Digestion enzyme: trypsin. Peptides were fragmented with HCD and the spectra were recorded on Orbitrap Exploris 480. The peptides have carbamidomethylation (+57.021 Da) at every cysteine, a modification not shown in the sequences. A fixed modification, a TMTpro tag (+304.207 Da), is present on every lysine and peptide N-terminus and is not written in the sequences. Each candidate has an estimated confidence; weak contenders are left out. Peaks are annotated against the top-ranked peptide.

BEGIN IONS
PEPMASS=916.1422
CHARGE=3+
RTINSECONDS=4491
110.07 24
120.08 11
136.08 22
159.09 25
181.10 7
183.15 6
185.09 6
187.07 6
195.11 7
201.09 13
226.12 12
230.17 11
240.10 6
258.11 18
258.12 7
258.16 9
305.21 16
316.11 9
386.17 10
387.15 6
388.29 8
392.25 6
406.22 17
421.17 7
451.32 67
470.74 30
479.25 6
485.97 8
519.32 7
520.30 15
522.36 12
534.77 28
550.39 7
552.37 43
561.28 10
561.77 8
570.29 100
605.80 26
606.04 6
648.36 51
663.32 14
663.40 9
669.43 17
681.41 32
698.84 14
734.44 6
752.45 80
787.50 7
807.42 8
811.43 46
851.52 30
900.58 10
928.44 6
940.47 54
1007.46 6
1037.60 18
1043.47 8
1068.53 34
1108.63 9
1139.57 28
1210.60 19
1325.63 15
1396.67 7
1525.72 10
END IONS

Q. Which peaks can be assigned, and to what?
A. y1 +K = 451.32; y2 +T = 552.37; y3 +E = 681.41; y4 +A = 752.45; y5 +V = 851.52; y6 +W = 1037.60; y7 +A = 1108.63; b1 +S = 392.25; b2 +Q = 520.30; b3 +Q = 648.36; b4 +Y = 811.43; b5 +E = 940.47; b6 +Q = 1068.53; b7 +A = 1139.57; b8 +A = 1210.60; b9 +D = 1325.63; b10 +A = 1396.67; b11 +E = 1525.72; y3-18 = 663.40; y4-18 = 734.44; int(AD) = 187.07; int(AE) = 201.09; int(EQ-18) = 240.10; int(EQ) = 258.11; int(AW) = 258.12; int(DAE) = 316.11; int(QAAD) = 386.17; int(ADAE) = 387.15; int(QYE) = 421.17; Y immonium = 136.08; W immonium = 159.09; cleaved tag = 305.21

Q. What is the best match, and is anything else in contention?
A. SQQYEQAADAELAWVAETK (0.99)

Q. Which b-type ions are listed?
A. b1, b2, b3, b4, b5, b6, b7, b8, b9, b10 and b11.

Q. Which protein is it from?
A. Microtubule-actin cross-linking factor 1, isoforms 6/7 (MACF1, O94854), residues 1800 to 1818.

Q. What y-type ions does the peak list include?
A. y1, y2, y3, y4, y5, y6 and y7.